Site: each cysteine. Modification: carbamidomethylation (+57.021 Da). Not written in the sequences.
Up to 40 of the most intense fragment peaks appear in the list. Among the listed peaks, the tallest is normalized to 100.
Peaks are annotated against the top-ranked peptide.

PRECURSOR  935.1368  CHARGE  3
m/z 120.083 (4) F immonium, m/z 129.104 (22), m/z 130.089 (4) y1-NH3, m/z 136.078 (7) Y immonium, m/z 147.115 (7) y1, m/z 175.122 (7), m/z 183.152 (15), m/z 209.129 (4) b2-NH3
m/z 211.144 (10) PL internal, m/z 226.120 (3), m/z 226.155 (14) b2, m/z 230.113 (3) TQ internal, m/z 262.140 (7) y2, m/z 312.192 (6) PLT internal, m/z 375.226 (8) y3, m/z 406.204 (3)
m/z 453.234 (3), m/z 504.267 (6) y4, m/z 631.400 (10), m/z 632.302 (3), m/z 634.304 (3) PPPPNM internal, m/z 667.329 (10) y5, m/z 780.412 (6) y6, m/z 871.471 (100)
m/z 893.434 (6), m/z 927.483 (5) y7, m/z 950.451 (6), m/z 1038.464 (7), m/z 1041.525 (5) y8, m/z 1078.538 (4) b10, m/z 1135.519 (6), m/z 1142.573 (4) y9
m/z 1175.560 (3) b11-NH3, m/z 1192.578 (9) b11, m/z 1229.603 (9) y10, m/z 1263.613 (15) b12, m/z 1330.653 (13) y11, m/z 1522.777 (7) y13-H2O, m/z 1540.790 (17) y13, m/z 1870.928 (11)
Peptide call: KPPPPNMSTQNAPLTSTNFLYELDK (confident)
Elemental formula: C125H195N31O40S
Calculated monoisotopic mass: 2802.3898 Da
Precursor mass error: -0.4 ppm
Explained intensity: 48%
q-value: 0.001
Observed mass: 2802.389 Da
Residues whose order the peaks leave open: K1-P2, P3-Q10, P13-L14

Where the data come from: The study's record names Spodoptera frugiperda and Trichoplusia ni. Sample conditions: strain: Sf21; material: cells; extract: tryptic peptides, high pH reversed-phase prefractionated; method: MaxQuant Andromeda peak list, HCD FTMS. Protein digestion was performed with trypsin. These are deconvoluted peaks, so an ion of higher charge, the precursor included, can appear at its 1+ m/z.